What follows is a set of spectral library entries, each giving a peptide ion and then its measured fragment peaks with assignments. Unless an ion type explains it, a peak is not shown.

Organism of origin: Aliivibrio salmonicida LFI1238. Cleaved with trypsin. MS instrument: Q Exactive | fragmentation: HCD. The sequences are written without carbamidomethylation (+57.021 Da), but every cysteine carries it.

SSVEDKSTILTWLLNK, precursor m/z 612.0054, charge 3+
129.102, 100 (y1-H2O)
130.086, 25 (y1-NH3)
147.077, 27 (a2)
147.113, 45 (y1)
159.092, 67 (Imm-W)
175.071, 30 (b2)
244.129, 27 (y2-NH3)
256.129, 28 (b3-H2O)
261.156, 68 (y2)
374.240, 54 (y3)
401.218, 31 (int. LTW)
487.325, 52 (y4)
673.402, 48 (y5)
774.451, 66 (y6)
816.373, 31 (b8-H2O)
834.384, 29 (b8)
887.535, 31 (y7)
929.453, 20 (b9-H2O)
947.474, 24 (b9)
Assignment confidence: confident

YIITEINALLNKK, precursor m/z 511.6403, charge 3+
129.102, 14 (y1-H2O)
130.086, 4 (y1-NH3)
136.076, 100 (Imm-Y)
147.113, 8 (y1)
157.133, 2 (int. AL-CO)
158.092, 2 (int. NA-CO)
185.128, 2 (int. AL)
186.087, 2 (int. NA)
187.144, 12 (int. IT-CO)
197.128, 15 (int. IT-H2O)
199.180, 10 (int. II-CO)
200.139, 2 (int. IN-CO)
203.102, 9 (int. TE-CO)
213.087, 2 (int. TE-H2O)
215.139, 13 (int. IT)
227.175, 4 (int. II)
228.134, 4 (int. IN)
231.097, 14 (int. TE)
243.145, 5 (int. NK)
249.159, 63 (a2)
257.197, 1 (y2-H2O)
275.207, 4 (y2)
277.154, 12 (b2)
299.171, 6 (int. INA)
326.171, 11 (int. ITE-H2O)
344.181, 6 (int. ITE)
372.224, 2 (b3-H2O)
389.250, 7 (y3)
400.753, 1 (y7^2+)
412.255, 3 (int. INAL)
457.295, 3 (y8^2+)
502.334, 9 (y4)
521.816, 3 (y9^2+)
572.340, 6 (y10^2+)
615.418, 6 (y5)
628.882, 4 (y11^2+)
686.455, 6 (y6)
783.471, 2 (y7-NH3)
800.497, 12 (y7)
913.582, 8 (y8)
1025.604, 1 (y9-NH3)
1042.625, 5 (y9)
1143.674, 4 (y10)
Assignment confidence: confident

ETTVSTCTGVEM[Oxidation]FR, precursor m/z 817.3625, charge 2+
133.043, 7 (Imm-C(cam))
173.128, 28 (int. TV-CO)
175.119, 18 (y1)
187.108, 6 (int. VS)
201.123, 13 (int. TV)
203.103, 11 (a2)
213.087, 28 (b2-H2O)
231.098, 14 (b2)
262.086, 6 (int. TC)
270.145, 9 (int. TVS-H2O)
288.155, 9 (int. TVS)
314.135, 100 (b3-H2O)
322.187, 9 (y2)
332.145, 25 (b3)
405.225, 8 (y3-CH4SO)
413.203, 32 (b4-H2O)
469.223, 8 (y3)
500.235, 9 (b5-H2O)
534.267, 12 (y4-CH4SO)
598.266, 17 (y4)
690.356, 20 (y6-CH4SO)
697.336, 3 (y5)
754.354, 31 (y6)
791.406, 22 (y7-CH4SO)
855.401, 26 (y7)
951.435, 25 (y8-CH4SO)
1015.430, 29 (y8)
1052.484, 32 (y9-CH4SO)
1116.480, 26 (y9)
1139.515, 69 (y10-CH4SO)
1185.499, 3 (y10-H2O)
1203.513, 57 (y10)
1238.581, 4 (y11-CH4SO)
1302.576, 3 (y11)
Assignment confidence: confident

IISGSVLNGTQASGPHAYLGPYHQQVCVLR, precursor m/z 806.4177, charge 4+
227.175, 89 (b2)
228.134, 21 (int. LN)
232.093, 55 (int. SGS)
235.119, 14 (int. PH)
285.155, 54 (int. LNG)
313.150, 100 (int. ASGP)
314.207, 17 (b3)
331.161, 50 (int. SGSV)
345.177, 19 (int. ISGS)
520.277, 35 (y8^2+)
539.319, 20 (b6-H2O)
547.302, 29 (y4)
557.330, 14 (b6)
646.370, 30 (y5)
650.336, 16 (y10^2+)
678.845, 36 (y11^2+)
774.430, 49 (y6)
794.729, 16 (y21^3+)
813.737, 41 (y22^3+)
816.918, 24 (y13^2+)
851.751, 31 (y23^3+)
889.446, 22 (y24^3+)
902.487, 74 (y7)
969.494, 38 (y16^2+)
998.004, 47 (y17^2+)
1039.548, 33 (y8)
1041.520, 69 (y18^2+)
1077.038, 68 (y19^2+)
1132.558, 38 (y20-NH3^2+)
1141.067, 24 (y20^2+)
1191.592, 21 (y21^2+)
1211.598, 14 (y22-NH3^2+)
1220.103, 55 (y22^2+)
1268.617, 24 (y23-NH3^2+)
1277.124, 59 (y23^2+)
1299.664, 41 (y10)
1325.157, 15 (y24-NH3^2+)
1333.665, 29 (y24^2+)
1339.657, 14 (y11-NH3)
1356.684, 94 (y11)
1469.768, 43 (y12)
1632.830, 42 (y13)
1703.868, 22 (y14)
Assignment confidence: confident